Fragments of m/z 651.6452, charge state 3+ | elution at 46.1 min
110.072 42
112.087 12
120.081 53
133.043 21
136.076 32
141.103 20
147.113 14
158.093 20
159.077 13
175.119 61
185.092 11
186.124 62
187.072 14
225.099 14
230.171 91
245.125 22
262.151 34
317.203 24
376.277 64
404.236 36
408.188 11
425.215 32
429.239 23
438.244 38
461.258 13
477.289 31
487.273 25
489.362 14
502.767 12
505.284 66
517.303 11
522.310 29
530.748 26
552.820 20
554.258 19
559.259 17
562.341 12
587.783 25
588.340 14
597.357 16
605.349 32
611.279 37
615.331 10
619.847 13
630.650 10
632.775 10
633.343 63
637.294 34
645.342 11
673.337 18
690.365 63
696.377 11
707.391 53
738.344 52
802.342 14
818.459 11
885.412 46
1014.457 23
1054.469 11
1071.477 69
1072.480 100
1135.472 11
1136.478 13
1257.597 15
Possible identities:
#1 SSTQGK(tmt)GEFTM(ox)EYSR 0.99
Mods: a TMT 6/10/11-plex tag on K6 and oxidation on M11 | Chemical formula: C79[13C]4H130N21[15N]O30S | Calculated mass: 1951.9148 Da | Matched intensity: 40% | Bonds covered: 8 of 14 | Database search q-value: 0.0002 | Protein match: Elongation factor G, mitochondrial (mEFG1, Q9VM33)
Assigned peaks: imm R-NH3 = 112.087 | imm F = 120.081 | imm Y = 136.076 | y(1)-NH3 = 158.093 | y(1) = 175.119 | tag ion = 230.171 | y(2)-NH3 = 245.125 | y(2) = 262.151 | y(3)-NH3 = 408.188 | y(3) = 425.215 | b(7)-H2O(2+) = 429.239 | b(7)(2+) = 438.244 | b(8)(2+) = 502.767 | y(4) = 554.258 | y(5)-CH4SO = 637.294 | y(6)-CH4SO = 738.344 | y(6) = 802.342 | b(6) = 818.459 | y(7)-CH4SO = 885.412 | y(8)-CH4SO = 1014.457 | y(9)-CH4SO = 1071.477 | y(9) = 1135.472 | y(9)+i = 1136.478

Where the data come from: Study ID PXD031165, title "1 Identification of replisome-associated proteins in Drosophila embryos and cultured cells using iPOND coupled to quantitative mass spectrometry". Sample source (organism): Drosophila melanogaster. The sample: extract: iPOND streptavidin pull-down of EdU-labelled nascent chromatin; multiplexed conditions: EdU pulse and thymidine chase replicates. Digestion protease: trypsin. Method used for fragmentation: HCD.